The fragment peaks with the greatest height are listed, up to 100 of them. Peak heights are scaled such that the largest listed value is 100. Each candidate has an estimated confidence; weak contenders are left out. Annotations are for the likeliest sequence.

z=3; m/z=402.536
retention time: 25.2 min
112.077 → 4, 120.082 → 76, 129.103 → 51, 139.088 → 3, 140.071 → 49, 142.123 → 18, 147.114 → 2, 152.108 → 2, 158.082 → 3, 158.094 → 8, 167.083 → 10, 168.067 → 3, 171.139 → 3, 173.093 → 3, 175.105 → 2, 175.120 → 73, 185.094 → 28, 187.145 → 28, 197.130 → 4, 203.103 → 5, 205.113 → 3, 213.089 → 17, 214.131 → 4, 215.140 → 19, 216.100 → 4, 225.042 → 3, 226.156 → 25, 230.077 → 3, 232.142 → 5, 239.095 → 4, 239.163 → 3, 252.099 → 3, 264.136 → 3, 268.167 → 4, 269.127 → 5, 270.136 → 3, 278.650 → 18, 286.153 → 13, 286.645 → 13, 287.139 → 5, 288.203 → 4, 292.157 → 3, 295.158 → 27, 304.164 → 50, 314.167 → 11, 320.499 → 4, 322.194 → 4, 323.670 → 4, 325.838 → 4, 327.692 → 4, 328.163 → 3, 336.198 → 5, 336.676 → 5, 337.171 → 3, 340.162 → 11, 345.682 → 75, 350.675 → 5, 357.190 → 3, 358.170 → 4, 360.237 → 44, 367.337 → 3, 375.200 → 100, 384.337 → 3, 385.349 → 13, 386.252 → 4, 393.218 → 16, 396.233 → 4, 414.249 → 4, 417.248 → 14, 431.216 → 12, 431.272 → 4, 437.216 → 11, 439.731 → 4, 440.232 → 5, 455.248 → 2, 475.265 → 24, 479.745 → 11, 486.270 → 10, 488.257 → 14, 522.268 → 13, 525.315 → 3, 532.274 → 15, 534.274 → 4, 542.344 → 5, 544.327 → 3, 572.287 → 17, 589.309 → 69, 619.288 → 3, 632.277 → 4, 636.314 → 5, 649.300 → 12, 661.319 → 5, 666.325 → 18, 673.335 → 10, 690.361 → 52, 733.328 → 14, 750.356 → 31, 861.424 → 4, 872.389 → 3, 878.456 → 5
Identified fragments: 175.120 is y_1+ +R, 304.164 is y_2+ +E, 375.200 is y_3+ +A, 522.268 is y_4+ +F, 636.314 is y_5+ +N, 750.356 is y_6+ +N, 878.456 is y_7+ +K, 439.731 is y_7++, 488.257 is y_8++ +P, 325.838 is y_8+++, 158.094 is y_1-NH3+, 286.153 is y_2-H2O+, 287.139 is y_2-NH3+, 357.190 is y_3-H2O+, 358.170 is y_3-NH3+, 619.288 is y_5-NH3+, 733.328 is y_6-NH3+, 861.424 is y_7-NH3+, 431.216 is y_7-NH3++, 479.745 is y_8-NH3++, 213.089 is b_2-H2O+, 666.325 is b_6-H2O+, 203.103 is a_2+, 120.082 is imm(F), 440.232 is y_7++ 13C
Sequences that fit:
1) Q(+0.98)TPKNNFAER: 99%
Chemical formula: C51H80N16O18
Matched intensity: 37%
Backbone bonds with an ion: 8 of 9
Measured neutral mass: 1204.586 Da
Residues whose order the peaks leave open: Q1-T2

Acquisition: The sample is from Homo sapiens. Protein digestion was performed with trypsin. Peptide fragmentation: HCD.